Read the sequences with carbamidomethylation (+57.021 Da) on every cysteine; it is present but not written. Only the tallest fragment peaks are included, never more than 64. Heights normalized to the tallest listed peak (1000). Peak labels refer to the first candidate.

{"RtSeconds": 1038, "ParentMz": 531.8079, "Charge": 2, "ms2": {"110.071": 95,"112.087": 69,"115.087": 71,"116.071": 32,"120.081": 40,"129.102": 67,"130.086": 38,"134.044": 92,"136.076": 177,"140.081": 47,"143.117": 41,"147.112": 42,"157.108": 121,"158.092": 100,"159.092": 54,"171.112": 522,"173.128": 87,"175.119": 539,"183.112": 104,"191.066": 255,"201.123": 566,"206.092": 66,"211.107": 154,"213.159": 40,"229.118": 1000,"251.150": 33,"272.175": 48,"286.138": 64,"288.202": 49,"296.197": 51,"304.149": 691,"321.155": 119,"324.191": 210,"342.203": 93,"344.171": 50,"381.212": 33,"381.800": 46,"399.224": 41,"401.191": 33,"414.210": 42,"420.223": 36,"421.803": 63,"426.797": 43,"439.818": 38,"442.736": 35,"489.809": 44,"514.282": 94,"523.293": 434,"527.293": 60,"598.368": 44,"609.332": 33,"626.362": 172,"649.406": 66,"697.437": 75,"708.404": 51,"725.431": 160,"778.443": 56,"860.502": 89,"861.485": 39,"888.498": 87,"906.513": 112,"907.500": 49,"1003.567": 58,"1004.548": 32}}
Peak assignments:
112.087 Imm-R-NH3
136.076 Imm-Y
157.108 y1-H2O
158.092 y1-NH3
175.119 y1
321.155 y2-NH3
324.191 int ELV-H2O
342.203 int ELV
381.212 y6-NH3++
414.210 b3
420.223 y3-NH3
523.293 parent-NH3++
527.293 b4
598.368 a5
609.332 b5-NH3
626.362 b5
649.406 y5
697.437 a6
708.404 b6-NH3
725.431 b6
778.443 y6
860.502 a7
888.498 b7
906.513 y7
Interpretation: RQELVVYR
Probability: 99%
PTMs: none
Chemical formula: C47H79N15O13
Calculated monoisotopic mass: 1061.5982 Da
Precursor error: +2.9 ppm
Share of listed intensity explained: 37%
Cleavages seen: 7 of 7
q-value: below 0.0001

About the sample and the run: Proteolytic enzyme: trypsin. Fragmentation by HCD; spectra measured on Q Exactive.